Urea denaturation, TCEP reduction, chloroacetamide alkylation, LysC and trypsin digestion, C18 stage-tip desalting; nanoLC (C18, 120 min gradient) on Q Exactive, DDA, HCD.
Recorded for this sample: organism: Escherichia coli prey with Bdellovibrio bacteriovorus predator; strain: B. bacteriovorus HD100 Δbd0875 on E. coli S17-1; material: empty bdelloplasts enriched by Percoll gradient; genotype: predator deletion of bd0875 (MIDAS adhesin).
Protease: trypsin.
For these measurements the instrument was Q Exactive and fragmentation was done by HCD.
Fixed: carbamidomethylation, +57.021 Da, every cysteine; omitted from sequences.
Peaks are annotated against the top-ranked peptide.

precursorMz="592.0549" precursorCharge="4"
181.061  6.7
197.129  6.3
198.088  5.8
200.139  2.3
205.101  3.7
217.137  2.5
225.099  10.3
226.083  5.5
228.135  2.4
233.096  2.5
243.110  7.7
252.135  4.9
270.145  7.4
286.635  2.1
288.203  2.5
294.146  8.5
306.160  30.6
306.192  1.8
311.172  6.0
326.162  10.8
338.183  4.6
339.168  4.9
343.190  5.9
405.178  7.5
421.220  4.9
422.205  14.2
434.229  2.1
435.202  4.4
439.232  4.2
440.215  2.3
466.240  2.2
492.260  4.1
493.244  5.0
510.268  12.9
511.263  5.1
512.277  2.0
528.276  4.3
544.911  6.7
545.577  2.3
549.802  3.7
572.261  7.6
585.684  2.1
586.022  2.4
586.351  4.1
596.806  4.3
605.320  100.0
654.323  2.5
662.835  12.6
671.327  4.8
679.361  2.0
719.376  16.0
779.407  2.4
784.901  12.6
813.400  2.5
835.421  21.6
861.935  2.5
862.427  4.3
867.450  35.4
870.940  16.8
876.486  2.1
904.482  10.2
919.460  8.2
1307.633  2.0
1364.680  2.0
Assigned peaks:
306.160 y2
435.202 y3
572.261 y4
286.635 y4^2+
671.327 y5
867.450 y7
434.229 y7^2+
512.277 y8^2+
605.320 y9^2+
662.835 y10^2+
719.376 y11^2+
784.901 y12^2+
835.421 y13^2+
870.940 y14^2+
919.460 y15^2+
243.110 b2
528.276 b5
596.806 y9-NH3^2+
1307.633 y10-NH3
654.323 y10-NH3^2+
861.935 y14-H2O^2+
862.427 y14-NH3^2+
225.099 b2-H2O
226.083 b2-NH3
338.183 b3-H2O
339.168 b3-NH3
439.232 b4-H2O
440.215 b4-NH3
510.268 b5-H2O
779.407 b8-H2O
197.129 int PV
200.139 int NL-CO
205.101 int TM-CO
228.135 int NL
233.096 int TM
252.135 int TAP-H2O
270.145 int TAP
343.190 int WR
Candidate: QNLTAPATMIDWRPVVHEMR (99%)
Modified residues: none; Chemical formula: C103H165N31O29S2; Theoretical neutral mass: 2364.1831 Da; Precursor mass error: +3.1 ppm; Matched intensity: 75%; Bonds covered: 14 of 19; Order taken from the database: Q1-N2, L3-A5, P14-V15, M19-R20